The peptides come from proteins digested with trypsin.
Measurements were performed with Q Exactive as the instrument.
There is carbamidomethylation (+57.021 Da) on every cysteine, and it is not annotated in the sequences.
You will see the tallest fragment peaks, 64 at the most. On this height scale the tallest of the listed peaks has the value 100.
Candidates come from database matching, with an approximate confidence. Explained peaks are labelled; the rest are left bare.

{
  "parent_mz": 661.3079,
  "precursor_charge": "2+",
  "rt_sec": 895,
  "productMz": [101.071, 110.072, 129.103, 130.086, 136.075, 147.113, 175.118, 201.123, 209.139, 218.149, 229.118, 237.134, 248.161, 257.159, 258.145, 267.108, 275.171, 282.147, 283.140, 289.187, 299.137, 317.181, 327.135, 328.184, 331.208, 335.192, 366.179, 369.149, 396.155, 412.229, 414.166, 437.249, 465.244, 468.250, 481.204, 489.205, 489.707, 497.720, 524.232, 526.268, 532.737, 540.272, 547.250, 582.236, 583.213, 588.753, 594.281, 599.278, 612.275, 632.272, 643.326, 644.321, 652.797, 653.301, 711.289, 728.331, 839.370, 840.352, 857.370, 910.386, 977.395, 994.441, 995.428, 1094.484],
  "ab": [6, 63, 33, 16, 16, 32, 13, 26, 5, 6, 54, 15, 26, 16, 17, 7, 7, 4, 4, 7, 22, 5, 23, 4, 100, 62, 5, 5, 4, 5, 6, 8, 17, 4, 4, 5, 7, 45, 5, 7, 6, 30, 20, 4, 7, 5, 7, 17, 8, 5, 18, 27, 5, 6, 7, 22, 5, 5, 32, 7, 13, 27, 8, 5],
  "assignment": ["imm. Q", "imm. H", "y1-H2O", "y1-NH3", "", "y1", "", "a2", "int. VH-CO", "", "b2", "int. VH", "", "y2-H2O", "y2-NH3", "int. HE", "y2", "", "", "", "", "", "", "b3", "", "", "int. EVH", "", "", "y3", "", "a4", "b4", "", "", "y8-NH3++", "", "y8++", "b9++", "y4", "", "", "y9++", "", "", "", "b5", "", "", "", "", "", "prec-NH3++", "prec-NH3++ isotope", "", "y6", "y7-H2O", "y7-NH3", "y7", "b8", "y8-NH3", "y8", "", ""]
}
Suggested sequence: VEVHESDNHQK
Reliability: secure
Alternative assignments: none
Elemental formula: C54H84N18O21; Precursor error: -3.5 ppm; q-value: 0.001; Precursor neutral mass: 1320.601 Da; Residues the ladder does not order: V1-E2, S6-D7